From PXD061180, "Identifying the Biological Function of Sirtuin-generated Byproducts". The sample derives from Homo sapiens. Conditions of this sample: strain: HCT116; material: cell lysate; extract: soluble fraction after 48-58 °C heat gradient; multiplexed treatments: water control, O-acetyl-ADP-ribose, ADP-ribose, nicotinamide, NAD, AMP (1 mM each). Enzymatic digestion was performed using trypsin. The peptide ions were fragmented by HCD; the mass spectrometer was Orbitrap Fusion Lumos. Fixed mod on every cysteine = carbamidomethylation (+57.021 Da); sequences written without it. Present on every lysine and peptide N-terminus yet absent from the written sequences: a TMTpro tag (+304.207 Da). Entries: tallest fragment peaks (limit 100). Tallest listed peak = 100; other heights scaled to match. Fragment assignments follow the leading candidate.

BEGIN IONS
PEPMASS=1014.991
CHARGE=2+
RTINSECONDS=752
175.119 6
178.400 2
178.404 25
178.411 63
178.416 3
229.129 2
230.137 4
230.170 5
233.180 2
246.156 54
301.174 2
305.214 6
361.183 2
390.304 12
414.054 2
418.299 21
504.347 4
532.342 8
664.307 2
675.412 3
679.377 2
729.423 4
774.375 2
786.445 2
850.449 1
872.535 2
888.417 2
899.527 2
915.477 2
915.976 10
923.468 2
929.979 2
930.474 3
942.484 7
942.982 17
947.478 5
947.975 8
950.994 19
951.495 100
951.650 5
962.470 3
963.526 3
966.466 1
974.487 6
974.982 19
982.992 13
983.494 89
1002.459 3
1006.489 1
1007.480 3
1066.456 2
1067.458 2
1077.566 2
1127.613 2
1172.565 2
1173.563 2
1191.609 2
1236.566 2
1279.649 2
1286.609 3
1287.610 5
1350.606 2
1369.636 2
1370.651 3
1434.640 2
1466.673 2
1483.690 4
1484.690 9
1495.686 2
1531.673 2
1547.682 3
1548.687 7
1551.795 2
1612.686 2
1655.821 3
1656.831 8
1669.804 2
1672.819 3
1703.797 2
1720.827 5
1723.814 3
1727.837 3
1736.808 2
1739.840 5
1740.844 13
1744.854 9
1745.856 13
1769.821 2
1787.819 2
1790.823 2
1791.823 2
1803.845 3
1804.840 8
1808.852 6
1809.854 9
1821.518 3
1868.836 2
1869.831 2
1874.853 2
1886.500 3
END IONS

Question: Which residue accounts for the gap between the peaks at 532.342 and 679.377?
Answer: The difference is 147.035, which corresponds to methionine (M) with oxidation, residue mass 147.035.

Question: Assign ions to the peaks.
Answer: y1 +R 175.119 | y2 +A 246.156 | y3 +D 361.183 | y6 +GM[Oxidation]V 664.307 | y10 1066.456 | y12 +GI 1236.566 | y13 +N 1350.606 | b1 +I 418.299 | b2 +N 532.342 | b3 +M[Oxidation] 679.377 | b5 +NG 850.449 | b6 +I 963.526 | b7 +N 1077.566 | b8 +N 1191.609 | y2-17 229.129 | y8-64 774.375 | y9-64 888.417 | y10-64 1002.459 | y12-64 1172.565 | y13-64 1286.609 | y15-64 1547.682 | b4-64 729.423 | b5-64 786.445 | b6-64 899.527 | b8-64 1127.613 | a1 390.304 | a2 504.347 | parent-64^2 982.992 | intact tag 305.214 | y10 iso1 1067.458 | y12-64 iso1 1173.563

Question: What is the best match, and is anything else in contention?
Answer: INM[Oxidation]NGINNSSGM[Oxidation]VDAR [firm, 99%]

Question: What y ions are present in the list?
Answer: y1, y2, y3, y6, y10, y12 and y13.

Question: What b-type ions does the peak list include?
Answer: b1, b2, b3, b5, b6, b7 and b8.

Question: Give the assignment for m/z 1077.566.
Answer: Peak m/z 1077.566 -> b7: the first 7 residues (INMNGIN), charge 1+.

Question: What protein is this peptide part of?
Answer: Ubiquitin-conjugating enzyme E2 variant 2 (UBE2V2, Q15819), residues 86 to 101.